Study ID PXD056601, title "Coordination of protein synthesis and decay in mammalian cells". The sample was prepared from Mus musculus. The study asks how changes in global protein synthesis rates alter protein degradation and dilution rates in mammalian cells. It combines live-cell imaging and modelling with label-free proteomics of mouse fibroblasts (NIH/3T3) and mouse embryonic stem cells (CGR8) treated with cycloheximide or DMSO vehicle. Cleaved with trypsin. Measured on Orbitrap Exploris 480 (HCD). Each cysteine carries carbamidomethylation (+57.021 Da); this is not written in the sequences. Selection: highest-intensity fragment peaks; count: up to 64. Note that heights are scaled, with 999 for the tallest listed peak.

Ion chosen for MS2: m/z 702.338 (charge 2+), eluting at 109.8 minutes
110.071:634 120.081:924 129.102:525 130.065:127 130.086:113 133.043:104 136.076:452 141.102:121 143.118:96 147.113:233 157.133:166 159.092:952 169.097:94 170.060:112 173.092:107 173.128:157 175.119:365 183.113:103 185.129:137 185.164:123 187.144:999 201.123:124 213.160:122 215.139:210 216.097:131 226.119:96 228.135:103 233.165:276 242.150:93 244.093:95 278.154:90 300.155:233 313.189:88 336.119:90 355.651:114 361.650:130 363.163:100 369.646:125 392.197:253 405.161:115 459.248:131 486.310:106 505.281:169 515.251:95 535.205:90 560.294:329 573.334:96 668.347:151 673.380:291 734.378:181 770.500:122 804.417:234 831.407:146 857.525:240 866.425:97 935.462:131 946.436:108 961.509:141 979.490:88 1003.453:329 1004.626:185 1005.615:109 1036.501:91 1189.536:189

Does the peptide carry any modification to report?
No, there is none to report.

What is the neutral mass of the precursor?
Computed: 1402.661 Da. Method: (m/z − 1.00728) × 2.

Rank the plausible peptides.
TLWGDYYINMK
Estimated probability: 0.99

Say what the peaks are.
- 129.102: y1-H2O
- 130.086: y1-NH3
- 136.076: Y immonium
- 147.113: y1
- 159.092: W immonium
- 187.144: a2
- 215.139: b2
- 278.154: y2
- 336.119: internal GDY
- 392.197: y3
- 505.281: y4
- 668.347: y5
- 831.407: y6
- 946.436: y7
- 1003.453: y8
- 1189.536: y9

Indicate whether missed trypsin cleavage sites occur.
No missed cleavages.

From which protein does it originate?
Elongation factor-like GTPase 1 (Efl1, Q8C0D5), residues 266 to 276.